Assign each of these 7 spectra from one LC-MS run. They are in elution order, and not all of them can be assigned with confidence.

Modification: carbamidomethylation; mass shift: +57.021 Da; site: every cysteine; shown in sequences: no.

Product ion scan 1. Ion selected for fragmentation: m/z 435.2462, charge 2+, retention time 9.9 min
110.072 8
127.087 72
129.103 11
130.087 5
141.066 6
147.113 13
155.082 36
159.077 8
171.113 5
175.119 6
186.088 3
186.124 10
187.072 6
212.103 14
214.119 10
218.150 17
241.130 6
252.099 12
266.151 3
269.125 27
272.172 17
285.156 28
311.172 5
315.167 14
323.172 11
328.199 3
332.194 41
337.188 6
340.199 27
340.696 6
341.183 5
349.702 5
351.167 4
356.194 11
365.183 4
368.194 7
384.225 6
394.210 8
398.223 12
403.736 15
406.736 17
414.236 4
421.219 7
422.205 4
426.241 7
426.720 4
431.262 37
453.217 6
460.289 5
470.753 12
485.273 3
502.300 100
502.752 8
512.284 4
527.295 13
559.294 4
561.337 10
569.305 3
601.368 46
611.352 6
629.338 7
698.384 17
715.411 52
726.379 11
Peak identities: 147.11 [y1], 218.15 [y2], 332.19 [y3], 431.26 [y4], 502.30 [y5], 601.37 [y6], 715.41 [y7], 406.74 [y8 2+], 155.08 [b2], 269.13 [b3], 368.19 [b4], 129.10 [y1-H2O], 130.09 [y1-NH3], 315.17 [y3-NH3], 414.24 [y4-NH3], 485.27 [y5-NH3], 698.38 [y7-NH3], 398.22 [y8-NH3 2+], 252.10 [b3-NH3], 351.17 [b4-NH3], 421.22 [b5-H2O], 422.21 [b5-NH3], 127.09 [a2], 241.13 [a3], 340.20 [a4], 426.24 [parent-H2O 2+], 171.11 [internal VA], 186.09 [internal NA], 186.12 [internal NV-CO], 212.10 [internal PN], 214.12 [internal NV], 285.16 [internal NVA], 311.17 [internal PNV], 356.19 [internal AVNA], 384.23 [internal NVAV]
Peptide matches:
  GPNVAVNAK, 99%

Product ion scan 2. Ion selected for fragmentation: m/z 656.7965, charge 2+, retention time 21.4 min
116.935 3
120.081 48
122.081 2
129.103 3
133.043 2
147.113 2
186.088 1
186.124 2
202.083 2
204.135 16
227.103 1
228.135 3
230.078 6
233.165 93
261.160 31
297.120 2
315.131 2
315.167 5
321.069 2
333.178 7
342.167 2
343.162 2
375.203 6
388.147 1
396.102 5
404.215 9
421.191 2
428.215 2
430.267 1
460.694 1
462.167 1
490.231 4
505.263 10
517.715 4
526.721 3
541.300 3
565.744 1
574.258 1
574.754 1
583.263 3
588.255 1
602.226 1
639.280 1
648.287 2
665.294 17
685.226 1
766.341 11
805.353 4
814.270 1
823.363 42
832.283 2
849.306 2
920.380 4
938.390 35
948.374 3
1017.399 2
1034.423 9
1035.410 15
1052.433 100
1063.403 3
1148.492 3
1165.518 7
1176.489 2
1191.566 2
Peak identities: 147.11 [y1], 204.14 [y2], 333.18 [y3], 404.22 [y4], 505.26 [y5], 665.29 [y6], 766.34 [y7], 823.36 [y8], 938.39 [y9], 1052.43 [y10], 526.72 [y10 2+], 1165.52 [y11], 583.26 [y11 2+], 261.16 [b2], 375.20 [b3], 490.23 [b4], 129.10 [y1-H2O], 186.12 [y2-H2O], 315.17 [y3-H2O], 805.35 [y8-H2O], 920.38 [y9-H2O], 460.69 [y9-H2O 2+], 1034.42 [y10-H2O], 1035.41 [y10-NH3], 517.72 [y10-H2O 2+], 1148.49 [y11-NH3], 574.26 [y11-H2O 2+], 574.75 [y11-NH3 2+], 233.17 [a2], 202.08 [internal NN(+0.98)-CO], 228.14 [internal LN], 230.08 [internal NN(+0.98)], 343.16 [internal LNN(+0.98)], 388.15 [internal NN(+0.98)GT], 462.17 [internal CTAE], 120.08 [Imm-F], 133.04 [Imm-C(cam)]
Peptide matches:
  FLNN(+0.98)GTCTAEGK, 99%

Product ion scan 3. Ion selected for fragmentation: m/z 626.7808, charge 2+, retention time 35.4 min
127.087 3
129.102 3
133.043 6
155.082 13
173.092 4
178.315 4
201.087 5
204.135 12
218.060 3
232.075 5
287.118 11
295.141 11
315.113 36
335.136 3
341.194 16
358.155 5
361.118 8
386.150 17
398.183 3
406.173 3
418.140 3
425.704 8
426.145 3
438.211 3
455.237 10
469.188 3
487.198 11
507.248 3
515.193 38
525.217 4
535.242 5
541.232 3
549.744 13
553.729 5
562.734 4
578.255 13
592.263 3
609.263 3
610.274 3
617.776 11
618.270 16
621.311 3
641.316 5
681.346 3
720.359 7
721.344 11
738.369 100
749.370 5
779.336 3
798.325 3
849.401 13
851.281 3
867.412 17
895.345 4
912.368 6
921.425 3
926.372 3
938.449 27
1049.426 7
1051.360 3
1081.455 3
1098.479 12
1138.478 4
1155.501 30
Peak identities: 204.14 [y2], 341.19 [y3], 455.24 [y4], 641.32 [y5], 738.37 [y6], 867.41 [y7], 938.45 [y8], 1098.48 [y9], 549.74 [y9 2+], 1155.50 [y10], 578.26 [y10 2+], 155.08 [b2], 315.11 [b3], 386.15 [b4], 515.19 [b5], 798.33 [b7], 912.37 [b8], 1049.43 [b9], 525.22 [b9 2+], 553.73 [b10 2+], 129.10 [y1-H2O], 438.21 [y4-NH3], 721.34 [y6-NH3], 849.40 [y7-H2O], 921.43 [y8-NH3], 1081.46 [y9-NH3], 541.23 [y9-NH3 2+], 1138.48 [y10-NH3], 895.35 [b8-NH3], 127.09 [a2], 287.12 [a3], 358.16 [a4], 487.20 [a5], 617.78 [parent-H2O 2+], 618.27 [parent-NH3 2+], 173.09 [internal AE-CO], 201.09 [internal AE], 218.06 [internal GC], 232.08 [internal CA], 361.12 [internal CAE], 398.18 [internal PWN], 418.14 [internal GCAE], 535.24 [internal PWNH], 592.26 [internal PWNHG], 133.04 [Imm-C(cam)]
Peptide matches:
  PGCAEPWNHGK, 99%

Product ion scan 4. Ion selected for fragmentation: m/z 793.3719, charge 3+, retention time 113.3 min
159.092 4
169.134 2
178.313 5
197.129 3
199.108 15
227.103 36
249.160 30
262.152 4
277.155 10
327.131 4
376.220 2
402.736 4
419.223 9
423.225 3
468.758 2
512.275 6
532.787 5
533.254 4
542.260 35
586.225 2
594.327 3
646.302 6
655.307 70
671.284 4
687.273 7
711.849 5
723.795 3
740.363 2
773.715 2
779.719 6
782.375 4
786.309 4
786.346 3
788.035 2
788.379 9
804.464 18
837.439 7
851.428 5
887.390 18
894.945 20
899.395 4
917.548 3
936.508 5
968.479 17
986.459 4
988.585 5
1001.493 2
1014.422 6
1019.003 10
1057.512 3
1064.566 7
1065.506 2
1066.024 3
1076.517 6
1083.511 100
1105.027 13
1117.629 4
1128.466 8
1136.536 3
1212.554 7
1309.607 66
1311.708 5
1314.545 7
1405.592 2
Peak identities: 262.15 [y2], 671.28 [y5], 786.31 [y6], 899.40 [y7], 1014.42 [y8], 1128.47 [y9], 1314.55 [y10], 512.28 [b4], 837.44 [b7], 419.22 [b7 2+], 936.51 [b8], 468.76 [b8 2+], 1064.57 [b9], 532.79 [b9 2+], 740.36 [b12 2+], 159.09 [Imm-W]
Peptide matches:
  RAHFPLDVQWNDLDYMDSR, 90%

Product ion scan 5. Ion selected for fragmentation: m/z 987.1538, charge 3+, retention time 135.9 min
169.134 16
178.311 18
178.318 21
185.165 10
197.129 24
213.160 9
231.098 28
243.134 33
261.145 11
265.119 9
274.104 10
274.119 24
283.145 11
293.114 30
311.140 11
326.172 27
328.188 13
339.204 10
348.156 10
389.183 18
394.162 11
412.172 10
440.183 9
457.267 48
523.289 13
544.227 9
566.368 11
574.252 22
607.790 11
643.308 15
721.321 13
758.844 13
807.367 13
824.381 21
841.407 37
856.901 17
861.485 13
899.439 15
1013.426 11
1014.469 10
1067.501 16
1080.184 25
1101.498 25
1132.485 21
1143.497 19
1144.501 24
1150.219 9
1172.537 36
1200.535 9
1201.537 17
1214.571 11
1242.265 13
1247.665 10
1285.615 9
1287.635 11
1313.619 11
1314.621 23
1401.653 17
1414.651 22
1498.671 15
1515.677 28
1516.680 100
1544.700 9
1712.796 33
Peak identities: 899.44 [y7], 1014.47 [y8], 1101.50 [y9], 1172.54 [y10], 1544.70 [y14], 1712.80 [y16], 856.90 [y16 2+], 274.10 [b3], 1247.67 [b13]
Peptide matches:
  N(+0.98)ASLPLGAPSPLQPATGDVASDSYNNVFR, 80%

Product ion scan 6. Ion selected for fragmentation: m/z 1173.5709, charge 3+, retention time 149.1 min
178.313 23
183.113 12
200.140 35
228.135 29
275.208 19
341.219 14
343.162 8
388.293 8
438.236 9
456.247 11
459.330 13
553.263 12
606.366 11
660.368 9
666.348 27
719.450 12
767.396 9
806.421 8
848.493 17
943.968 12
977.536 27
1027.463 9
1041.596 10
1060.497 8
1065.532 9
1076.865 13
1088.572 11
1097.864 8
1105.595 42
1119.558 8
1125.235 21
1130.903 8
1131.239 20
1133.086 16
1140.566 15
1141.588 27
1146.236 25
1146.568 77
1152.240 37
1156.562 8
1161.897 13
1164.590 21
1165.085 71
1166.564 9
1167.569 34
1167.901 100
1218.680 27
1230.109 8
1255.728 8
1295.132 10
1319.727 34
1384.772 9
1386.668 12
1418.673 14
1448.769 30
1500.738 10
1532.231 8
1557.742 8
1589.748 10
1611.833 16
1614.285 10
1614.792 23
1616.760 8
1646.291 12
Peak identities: 275.21 [y2], 388.29 [y3], 459.33 [y4], 606.37 [y5], 719.45 [y6], 848.49 [y7], 977.54 [y8], 1105.60 [y9], 1218.68 [y10], 1319.73 [y11], 660.37 [y11 2+], 1448.77 [y12], 1611.83 [y13], 806.42 [y13 2+], 1418.67 [y23 2+], 1532.23 [y25 2+], 1589.75 [y26 2+], 1646.29 [y27 2+], 1097.86 [y27 3+], 228.14 [b2], 341.22 [b3], 456.25 [b4], 1041.60 [y9-CH4SO], 1088.57 [y9-NH3], 1255.73 [y11-CH4SO], 1384.77 [y12-CH4SO], 1386.67 [y23-CH4SO 2+], 1557.74 [y26-CH4SO 2+], 1614.29 [y27-CH4SO 2+], 438.24 [b4-H2O], 553.26 [b5-NH3], 666.35 [b6-NH3], 767.40 [b7-NH3], 200.14 [a2], 1152.24 [parent-CH4SO 3+], 1167.57 [parent-H2O 3+], 1167.90 [parent-NH3 3+], 343.16 [internal LDN], 1614.79 [y27-CH4SO 2+ isotope]
Peptide matches:
  QVLDNLTMEKSDLEM(+31.99)QYETLQEELM(+15.99)ALKK, 45%
  QVLDNLTM(+31.99)EKSDLEMQYETLQEELM(+15.99)ALKK, 40%

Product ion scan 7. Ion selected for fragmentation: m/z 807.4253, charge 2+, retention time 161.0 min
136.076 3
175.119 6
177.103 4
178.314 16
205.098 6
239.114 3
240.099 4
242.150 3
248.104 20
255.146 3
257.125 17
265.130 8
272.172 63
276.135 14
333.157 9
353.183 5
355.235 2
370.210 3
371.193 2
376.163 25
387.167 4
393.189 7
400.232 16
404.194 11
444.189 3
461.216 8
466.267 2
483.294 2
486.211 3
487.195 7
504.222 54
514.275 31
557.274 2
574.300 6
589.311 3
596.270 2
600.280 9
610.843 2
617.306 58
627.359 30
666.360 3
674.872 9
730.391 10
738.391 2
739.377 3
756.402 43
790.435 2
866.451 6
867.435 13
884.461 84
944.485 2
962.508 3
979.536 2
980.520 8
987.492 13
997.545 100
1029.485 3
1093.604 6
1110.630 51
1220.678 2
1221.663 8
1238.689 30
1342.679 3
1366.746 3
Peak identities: 175.12 [y1], 272.17 [y2], 400.23 [y3], 514.28 [y4], 627.36 [y5], 756.40 [y6], 884.46 [y7], 997.55 [y8], 1110.63 [y9], 1238.69 [y10], 1366.75 [y11], 248.10 [b2], 376.16 [b3], 504.22 [b4], 617.31 [b5], 730.39 [b6], 987.49 [b8], 1342.68 [b11], 255.15 [y2-NH3], 738.39 [y6-H2O], 739.38 [y6-NH3], 866.45 [y7-H2O], 867.44 [y7-NH3], 979.54 [y8-H2O], 980.52 [y8-NH3], 1093.60 [y9-NH3], 1220.68 [y10-H2O], 1221.66 [y10-NH3], 610.84 [y10-H2O 2+], 674.87 [y11-H2O 2+], 486.21 [b4-H2O], 487.20 [b4-NH3], 600.28 [b5-NH3], 589.31 [a5], 242.15 [internal QL], 257.13 [internal QQ], 276.14 [internal FQ], 353.18 [internal LQE-H2O], 355.24 [internal QLL], 370.21 [internal QQL], 371.19 [internal LQE], 404.19 [internal FQQ], 483.29 [internal QQLL]
Peptide matches:
  (+43.01)-GFQQLLQELNQPR, 85%

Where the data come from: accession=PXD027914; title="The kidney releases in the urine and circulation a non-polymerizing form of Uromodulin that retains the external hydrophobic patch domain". The analysed material came from Homo sapiens. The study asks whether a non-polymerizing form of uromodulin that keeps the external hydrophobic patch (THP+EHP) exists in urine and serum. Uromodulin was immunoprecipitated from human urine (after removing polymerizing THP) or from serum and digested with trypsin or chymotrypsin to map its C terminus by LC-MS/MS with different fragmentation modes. Recorded for this sample: method: Orbitrap Fusion Lumos, trypsin digest, EThcD. Protein digestion was performed with trypsin. Fragmentation type: HCD.